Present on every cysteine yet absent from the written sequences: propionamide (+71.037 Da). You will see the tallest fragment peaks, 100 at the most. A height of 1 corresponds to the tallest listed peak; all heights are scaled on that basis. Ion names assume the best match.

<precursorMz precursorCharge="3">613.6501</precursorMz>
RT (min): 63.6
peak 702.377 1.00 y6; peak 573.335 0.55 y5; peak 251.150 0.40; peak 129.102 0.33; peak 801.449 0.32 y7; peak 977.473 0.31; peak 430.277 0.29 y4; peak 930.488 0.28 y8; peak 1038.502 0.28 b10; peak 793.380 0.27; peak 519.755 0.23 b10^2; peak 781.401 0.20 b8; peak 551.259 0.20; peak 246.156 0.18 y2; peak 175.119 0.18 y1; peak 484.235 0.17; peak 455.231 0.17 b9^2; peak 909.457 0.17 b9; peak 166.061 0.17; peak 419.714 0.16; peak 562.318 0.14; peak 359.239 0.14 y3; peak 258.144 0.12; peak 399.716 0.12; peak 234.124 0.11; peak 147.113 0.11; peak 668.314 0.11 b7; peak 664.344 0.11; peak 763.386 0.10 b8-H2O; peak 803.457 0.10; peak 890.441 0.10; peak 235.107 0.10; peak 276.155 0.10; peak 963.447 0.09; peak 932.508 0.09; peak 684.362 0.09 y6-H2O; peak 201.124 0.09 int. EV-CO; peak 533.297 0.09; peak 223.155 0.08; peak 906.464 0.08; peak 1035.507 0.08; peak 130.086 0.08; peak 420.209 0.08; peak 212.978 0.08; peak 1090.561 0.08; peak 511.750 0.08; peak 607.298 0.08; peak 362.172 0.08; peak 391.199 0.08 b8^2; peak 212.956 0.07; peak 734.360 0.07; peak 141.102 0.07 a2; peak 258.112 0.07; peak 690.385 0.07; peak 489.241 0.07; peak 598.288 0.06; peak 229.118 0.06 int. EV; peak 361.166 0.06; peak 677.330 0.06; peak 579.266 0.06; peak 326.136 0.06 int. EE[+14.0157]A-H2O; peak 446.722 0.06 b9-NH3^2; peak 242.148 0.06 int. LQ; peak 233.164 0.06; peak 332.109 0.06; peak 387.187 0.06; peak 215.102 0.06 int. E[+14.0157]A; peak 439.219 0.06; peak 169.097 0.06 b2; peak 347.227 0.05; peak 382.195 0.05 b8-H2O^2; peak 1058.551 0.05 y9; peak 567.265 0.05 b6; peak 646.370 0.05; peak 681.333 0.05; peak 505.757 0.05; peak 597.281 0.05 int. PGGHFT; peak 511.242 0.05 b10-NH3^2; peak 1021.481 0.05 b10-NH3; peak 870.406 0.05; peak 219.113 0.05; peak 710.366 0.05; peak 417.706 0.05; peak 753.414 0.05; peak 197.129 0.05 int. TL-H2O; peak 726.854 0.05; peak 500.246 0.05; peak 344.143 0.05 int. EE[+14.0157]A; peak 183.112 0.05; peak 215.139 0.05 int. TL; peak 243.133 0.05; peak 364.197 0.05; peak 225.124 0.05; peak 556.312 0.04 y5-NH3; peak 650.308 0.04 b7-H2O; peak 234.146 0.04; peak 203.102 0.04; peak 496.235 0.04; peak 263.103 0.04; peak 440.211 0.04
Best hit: APGGHFTLQEVEE[+14.0157]ALAR, 0.90
PTMs: methylation on E13
Elemental formula: C81H127N23O26
Calculated mass: 1837.9323 Da
Precursor mass error: -2.1 ppm
Matched intensity: 48%
Bond coverage: 12 of 16
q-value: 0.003
Measured neutral mass: 1837.928 Da

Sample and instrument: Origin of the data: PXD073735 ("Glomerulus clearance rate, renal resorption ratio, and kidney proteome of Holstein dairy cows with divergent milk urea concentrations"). The analysed material came from Bos taurus. Conditions of this sample: strain: German Holstein; material: kidney cortex and medulla; medium: total mixed ration, 15% crude protein. Proteolysis: trypsin. Mass spectrometer used: Q Exactive HF.